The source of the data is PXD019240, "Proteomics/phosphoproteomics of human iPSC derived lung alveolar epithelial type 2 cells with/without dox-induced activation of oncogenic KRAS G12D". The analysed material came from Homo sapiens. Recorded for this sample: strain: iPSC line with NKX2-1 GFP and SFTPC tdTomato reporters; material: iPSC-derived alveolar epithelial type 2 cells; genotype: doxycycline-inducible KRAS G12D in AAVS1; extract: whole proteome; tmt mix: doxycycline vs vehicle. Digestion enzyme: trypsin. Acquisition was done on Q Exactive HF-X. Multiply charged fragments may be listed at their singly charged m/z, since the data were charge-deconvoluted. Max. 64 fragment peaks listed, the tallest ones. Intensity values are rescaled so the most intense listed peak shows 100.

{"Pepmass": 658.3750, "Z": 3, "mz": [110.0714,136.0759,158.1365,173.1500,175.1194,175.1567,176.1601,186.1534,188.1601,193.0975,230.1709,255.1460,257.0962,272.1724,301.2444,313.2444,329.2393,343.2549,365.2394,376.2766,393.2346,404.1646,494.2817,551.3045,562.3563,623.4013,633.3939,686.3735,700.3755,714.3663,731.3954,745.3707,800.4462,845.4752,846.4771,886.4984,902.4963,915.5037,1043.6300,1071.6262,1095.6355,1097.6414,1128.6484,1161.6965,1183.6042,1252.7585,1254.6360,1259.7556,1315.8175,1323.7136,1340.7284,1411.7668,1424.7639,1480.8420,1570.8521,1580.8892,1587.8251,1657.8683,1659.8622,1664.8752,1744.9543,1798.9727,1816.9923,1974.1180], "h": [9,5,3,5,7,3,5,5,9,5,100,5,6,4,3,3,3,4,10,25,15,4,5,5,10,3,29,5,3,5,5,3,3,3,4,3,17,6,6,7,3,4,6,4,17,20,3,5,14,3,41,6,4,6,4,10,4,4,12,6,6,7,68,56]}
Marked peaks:
230.1709,intact tag
1340.7284,b8
633.3939,y3
376.2766,y1
902.4963,y6
393.2346,b1
1580.8892,y10
562.3563,y2
365.2394,a1
1071.6262,b5
1128.6484,b6
1411.7668,b9
1043.6300,a5
686.3735,a4
551.3045,b3
714.3663,b4
494.2817,b2
731.3954,y4-NH3
1259.7556,y7
136.0759,imm. Y
1323.7136,b8-NH3
845.4752,y5
Assignment: [TMT6plex]-YTGYK[TMT6plex]GPDAWK[TMT6plex], 99%
PTMs: a TMT 6/10/11-plex tag on the N-terminus, a TMT 6/10/11-plex tag on K5 and a TMT 6/10/11-plex tag on K11 | Calculated mass: 1972.1027 Da | Mass error: +0.2 ppm | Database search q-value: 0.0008 | Residues whose order the peaks leave open: P7-D8